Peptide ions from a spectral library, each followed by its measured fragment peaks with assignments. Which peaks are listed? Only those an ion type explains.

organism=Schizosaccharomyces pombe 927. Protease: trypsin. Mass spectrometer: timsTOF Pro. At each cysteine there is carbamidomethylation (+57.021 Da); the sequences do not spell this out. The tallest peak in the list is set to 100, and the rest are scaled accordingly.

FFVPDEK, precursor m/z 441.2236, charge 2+
258.144 -> 5 y_2-H2O
267.153 -> 7 a_2
295.142 -> 5 b_2
391.181 -> 9 y_3
470.227 -> 7 y_4-H2O
488.238 -> 100 y_4
587.302 -> 17 y_5
734.379 -> 5 y_6
Chance of being right: 99%